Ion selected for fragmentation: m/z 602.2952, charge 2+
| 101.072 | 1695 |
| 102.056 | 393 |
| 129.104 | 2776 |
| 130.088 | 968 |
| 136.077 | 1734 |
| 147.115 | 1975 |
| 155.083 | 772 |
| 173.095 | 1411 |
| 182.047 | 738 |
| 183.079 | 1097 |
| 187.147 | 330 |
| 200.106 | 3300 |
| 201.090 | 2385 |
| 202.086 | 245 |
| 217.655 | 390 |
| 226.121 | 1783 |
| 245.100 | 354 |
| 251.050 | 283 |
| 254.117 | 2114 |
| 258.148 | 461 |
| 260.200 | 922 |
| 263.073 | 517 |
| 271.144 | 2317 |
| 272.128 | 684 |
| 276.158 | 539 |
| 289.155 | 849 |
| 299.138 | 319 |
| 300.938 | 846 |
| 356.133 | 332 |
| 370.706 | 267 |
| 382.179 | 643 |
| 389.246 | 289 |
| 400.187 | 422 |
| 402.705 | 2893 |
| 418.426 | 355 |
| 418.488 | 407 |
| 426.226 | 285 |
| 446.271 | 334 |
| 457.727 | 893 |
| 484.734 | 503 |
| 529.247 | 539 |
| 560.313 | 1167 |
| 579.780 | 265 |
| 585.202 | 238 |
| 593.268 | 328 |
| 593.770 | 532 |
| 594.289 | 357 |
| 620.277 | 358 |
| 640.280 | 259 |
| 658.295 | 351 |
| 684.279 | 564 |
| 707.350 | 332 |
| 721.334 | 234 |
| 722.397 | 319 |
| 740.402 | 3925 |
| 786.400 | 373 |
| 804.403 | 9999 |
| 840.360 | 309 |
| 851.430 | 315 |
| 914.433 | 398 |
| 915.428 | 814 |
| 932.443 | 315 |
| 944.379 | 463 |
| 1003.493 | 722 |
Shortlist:
* EAAQPM[Oxidation]GNIEK (0.99)
Mods: oxidation on M6; Calculated mass: 1202.5601 Da; Error: +13.0 ppm; Share of listed intensity explained: 76%; Cleavages seen: 8 of 10; From protein: Flotillin family protein (RAK27_01055, A0AAW9JY12); Protein positions: 410-420; Neutral mass: 1202.576 Da; Order taken from the database: E1-A2, G7-N8
Annotation:
147.12 → y1
276.16 → y2
389.25 → y3
560.31 → y5
707.35 → y6
804.40 → y7
402.71 → y7^2+
1003.49 → y9
201.09 → b2
272.13 → b3
400.19 → b4
129.10 → y1-H2O
130.09 → y1-NH3
258.15 → y2-H2O
740.40 → y7-CH4SO
786.40 → y7-H2O
370.71 → y7-CH4SO^2+
915.43 → y8-NH3
457.73 → y8-H2O^2+
183.08 → b2-H2O
254.12 → b3-H2O
382.18 → b4-H2O
684.28 → b7-NH3
102.06 → a1
173.10 → a2
200.11 → internal AQ
226.12 → internal QP
245.10 → internal PM[Oxidation]
271.14 → internal AAQ
658.30 → internal PM[Oxidation]GNIE
101.07 → imm. Q

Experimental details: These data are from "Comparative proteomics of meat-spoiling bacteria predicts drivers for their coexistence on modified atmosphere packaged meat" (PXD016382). Recorded for this sample: material: bacterial cells; medium: meat simulation medium; time: exponential growth phase. Cleavage enzyme: trypsin. Which instrument and fragmentation? Q Exactive HF-X and HCD.